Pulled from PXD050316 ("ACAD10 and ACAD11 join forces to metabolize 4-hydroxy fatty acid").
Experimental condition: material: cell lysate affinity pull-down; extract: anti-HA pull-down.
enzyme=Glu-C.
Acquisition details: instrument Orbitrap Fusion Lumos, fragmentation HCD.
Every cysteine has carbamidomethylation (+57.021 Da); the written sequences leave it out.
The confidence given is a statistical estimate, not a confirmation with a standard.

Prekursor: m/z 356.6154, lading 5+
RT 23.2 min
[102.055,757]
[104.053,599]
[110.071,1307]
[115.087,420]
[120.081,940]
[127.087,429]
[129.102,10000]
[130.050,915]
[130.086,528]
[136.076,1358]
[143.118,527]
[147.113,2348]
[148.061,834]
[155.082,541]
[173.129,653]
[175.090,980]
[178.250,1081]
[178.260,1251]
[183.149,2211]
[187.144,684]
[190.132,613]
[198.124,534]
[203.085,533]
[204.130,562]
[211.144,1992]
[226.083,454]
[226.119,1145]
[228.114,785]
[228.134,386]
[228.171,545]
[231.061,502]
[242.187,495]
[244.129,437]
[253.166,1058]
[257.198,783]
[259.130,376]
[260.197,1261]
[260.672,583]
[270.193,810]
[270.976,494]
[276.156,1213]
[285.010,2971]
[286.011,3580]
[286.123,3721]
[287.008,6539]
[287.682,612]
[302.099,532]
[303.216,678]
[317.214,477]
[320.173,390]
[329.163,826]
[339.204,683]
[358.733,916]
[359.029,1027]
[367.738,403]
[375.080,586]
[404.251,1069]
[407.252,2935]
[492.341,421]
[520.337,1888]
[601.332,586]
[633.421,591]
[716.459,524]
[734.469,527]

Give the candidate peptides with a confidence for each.
IRHLLTLKDDAVKKE
Confidence in the match: very strong

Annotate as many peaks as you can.
407.25 b3; 520.34 b4; 110.07 imm(H); 276.16 y2; 404.25 y3; 253.17 b2-NH3; 358.73 b6-H2O++; 130.05 y1-H2O; 148.06 y1; 270.19 b2; 102.06 imm(E); 287.68 y5++; 633.42 b5; 260.67 b4++; 204.13 b3++; 302.10 int DDA; 734.47 b6; 716.46 b6-H2O; 317.21 b5++; 127.09 b2-NH3++; 492.34 a4; 367.74 b6++; 259.13 y2-NH3

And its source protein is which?
Something about silencing protein 10 (UTP3, Q9NQZ2), residues 322 to 336.

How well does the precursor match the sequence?
Calc. m/z 356.6156, error -0.4 ppm.